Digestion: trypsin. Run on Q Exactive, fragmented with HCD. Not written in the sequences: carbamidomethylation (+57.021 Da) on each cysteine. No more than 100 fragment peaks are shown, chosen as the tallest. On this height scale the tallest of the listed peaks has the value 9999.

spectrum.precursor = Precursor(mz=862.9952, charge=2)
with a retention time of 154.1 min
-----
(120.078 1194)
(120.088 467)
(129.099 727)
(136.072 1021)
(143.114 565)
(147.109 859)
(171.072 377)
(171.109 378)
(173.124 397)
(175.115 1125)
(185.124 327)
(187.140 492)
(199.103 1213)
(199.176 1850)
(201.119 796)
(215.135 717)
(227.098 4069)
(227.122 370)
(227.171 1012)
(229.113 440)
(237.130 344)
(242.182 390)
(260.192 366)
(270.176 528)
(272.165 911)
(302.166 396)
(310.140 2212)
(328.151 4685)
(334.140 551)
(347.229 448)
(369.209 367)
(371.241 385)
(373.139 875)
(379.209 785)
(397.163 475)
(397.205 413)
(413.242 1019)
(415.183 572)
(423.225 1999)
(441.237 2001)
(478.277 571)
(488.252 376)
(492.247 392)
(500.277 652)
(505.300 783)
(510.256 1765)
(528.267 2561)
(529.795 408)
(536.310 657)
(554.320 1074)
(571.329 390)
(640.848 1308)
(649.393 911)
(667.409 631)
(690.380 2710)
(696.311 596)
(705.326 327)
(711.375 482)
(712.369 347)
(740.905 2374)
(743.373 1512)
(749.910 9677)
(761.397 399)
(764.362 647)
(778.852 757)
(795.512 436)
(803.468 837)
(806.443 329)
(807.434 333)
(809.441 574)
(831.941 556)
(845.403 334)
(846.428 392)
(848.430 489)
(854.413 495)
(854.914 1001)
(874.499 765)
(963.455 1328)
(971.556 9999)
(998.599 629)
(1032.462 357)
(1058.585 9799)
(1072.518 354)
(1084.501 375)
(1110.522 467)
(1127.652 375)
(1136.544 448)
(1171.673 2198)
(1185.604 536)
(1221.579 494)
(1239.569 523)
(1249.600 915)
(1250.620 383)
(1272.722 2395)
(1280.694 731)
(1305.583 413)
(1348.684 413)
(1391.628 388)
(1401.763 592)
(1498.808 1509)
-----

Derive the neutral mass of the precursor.
With 1.00728 as the proton mass, (m/z − 1.00728) × 2 = 1723.976 Da.

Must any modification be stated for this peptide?
Negative.

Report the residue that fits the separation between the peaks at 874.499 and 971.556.
They sit 97.057 apart, and that matches proline (P) (residue mass 97.053).

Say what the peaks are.
int. PET-H2O 310.140
int. PET 328.151
y3 347.229
int. LPET 441.237
y5 505.300
int. PETIS 528.267
y11^2 529.795
b5-H2O 536.310
b5 554.320
b6-H2O 649.393
b6 667.409
y7 690.380
y15-H2O^2 740.905
y15^2 749.910
y8 803.468
y16^2 806.443
y9 874.499
y10 971.556
y11 1058.585
y12 1171.673
y13 1272.722
y14 1401.763
y15 1498.808

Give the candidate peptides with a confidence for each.
LLPETISPAIGQSASIK
Reliability: almost certain, 99%
Other possibilities: none close

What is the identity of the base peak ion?
The annotation at m/z 971.556 is y10, which stands for the last 10 residues (PAIGQSASIK), charge 1+.

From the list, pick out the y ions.
y3, y5, y7, y8, y9, y10, y11, y12, y13, y14, y15 and y16.

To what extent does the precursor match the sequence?
Error +2.2 ppm vs. calculated m/z 862.9933.